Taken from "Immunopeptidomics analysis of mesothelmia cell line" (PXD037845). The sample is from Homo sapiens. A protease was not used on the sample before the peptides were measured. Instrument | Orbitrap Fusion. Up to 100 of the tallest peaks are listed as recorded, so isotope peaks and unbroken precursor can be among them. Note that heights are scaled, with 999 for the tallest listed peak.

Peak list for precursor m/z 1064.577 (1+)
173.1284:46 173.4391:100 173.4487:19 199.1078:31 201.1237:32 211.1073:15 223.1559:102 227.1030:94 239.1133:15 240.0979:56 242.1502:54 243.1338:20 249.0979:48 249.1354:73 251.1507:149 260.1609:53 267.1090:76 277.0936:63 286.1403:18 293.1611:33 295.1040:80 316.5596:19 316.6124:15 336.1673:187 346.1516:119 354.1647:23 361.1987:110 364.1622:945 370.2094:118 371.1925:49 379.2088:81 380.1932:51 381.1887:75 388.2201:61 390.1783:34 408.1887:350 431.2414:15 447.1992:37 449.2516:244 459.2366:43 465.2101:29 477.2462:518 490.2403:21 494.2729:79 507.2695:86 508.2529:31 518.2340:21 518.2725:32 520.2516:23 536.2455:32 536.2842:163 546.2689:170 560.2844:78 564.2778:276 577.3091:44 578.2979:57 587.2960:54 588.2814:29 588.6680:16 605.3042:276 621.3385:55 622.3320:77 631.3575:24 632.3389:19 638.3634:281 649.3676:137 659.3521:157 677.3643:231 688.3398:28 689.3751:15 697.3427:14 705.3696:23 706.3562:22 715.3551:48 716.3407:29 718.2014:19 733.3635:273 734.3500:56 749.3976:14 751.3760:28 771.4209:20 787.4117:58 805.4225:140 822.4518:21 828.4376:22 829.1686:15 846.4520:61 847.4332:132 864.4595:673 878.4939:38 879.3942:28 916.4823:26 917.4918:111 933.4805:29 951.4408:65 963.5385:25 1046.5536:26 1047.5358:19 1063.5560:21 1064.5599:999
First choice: TVPEHIQQL
Probability correct: 99%
Mods: none
Molecular formula: C47H77N13O15
Explained intensity: 54%
Bonds covered: 6 of 8
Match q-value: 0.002
Protein's organism: Homo sapiens
Neutral mass: 1063.570 Da
Residues the ladder does not order: T1-V2, P3-E4
Labelled peaks: 173.1284 a2 | 201.1237 b2 | 242.1502 y2-18 | 260.1609 y2 | 346.1516 int. PEH-18 | 364.1622 int. PEH | 370.2094 y3-18 | 379.2088 int. HIQ | 380.1932 int. EHI | 388.2201 y3 | 477.2462 int. PEHI | 507.2695 int. HIQQ | 508.2529 int. EHIQ | 536.2842 a5 | 546.2689 b5-18 | 564.2778 b5 | 605.3042 int. PEHIQ | 621.3385 y5-17 | 638.3634 y5 | 649.3676 a6 | 659.3521 b6-18 | 677.3643 b6 | 733.3635 int. PEHIQQ | 749.3976 y6-18 | 787.4117 b7-18 | 805.4225 b7 | 846.4520 y7-18 | 847.4332 y7-17 | 864.4595 y7 | 933.4805 b8